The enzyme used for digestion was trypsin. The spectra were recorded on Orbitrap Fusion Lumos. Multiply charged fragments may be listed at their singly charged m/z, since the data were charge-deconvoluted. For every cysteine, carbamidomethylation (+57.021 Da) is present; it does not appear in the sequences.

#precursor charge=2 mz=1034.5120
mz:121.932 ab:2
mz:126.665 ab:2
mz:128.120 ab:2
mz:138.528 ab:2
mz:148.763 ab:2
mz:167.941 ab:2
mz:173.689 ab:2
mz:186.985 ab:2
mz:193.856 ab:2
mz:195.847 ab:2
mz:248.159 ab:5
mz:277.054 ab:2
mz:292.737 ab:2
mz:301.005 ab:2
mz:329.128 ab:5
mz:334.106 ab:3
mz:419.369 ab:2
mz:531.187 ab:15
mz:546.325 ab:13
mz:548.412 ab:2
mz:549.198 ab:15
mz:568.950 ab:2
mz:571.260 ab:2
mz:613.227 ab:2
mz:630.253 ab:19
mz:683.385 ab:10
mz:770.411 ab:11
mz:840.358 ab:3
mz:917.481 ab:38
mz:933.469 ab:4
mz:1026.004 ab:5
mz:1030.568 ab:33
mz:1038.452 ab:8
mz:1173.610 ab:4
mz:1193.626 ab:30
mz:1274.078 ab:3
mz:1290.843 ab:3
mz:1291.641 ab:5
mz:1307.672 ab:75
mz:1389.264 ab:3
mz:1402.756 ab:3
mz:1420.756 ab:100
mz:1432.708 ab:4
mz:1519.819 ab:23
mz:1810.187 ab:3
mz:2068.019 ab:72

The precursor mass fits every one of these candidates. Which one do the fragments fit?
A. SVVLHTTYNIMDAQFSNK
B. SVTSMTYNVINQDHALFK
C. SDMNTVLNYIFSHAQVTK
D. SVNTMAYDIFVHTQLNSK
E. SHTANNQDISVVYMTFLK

C, sequence SDMNTVLNYIFSHAQVTK. The counts of b and y ions that match are 0 for A, 0 for B, 14 for C, 0 for D and 0 for E.

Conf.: secure
Fragment ions:
y2 248.159
b3 334.106
b5-H2O 531.187
y5 546.325
b5 549.198
b6-H2O 630.253
y6 683.385
y7 770.411
y8 917.481
y16^2 933.469
precursor-NH3^2 1026.004
y9 1030.568
b9 1038.452
y10 1193.626
y11 1307.672
y12-H2O 1402.756
y12 1420.756
y13 1519.819
precursor 2068.019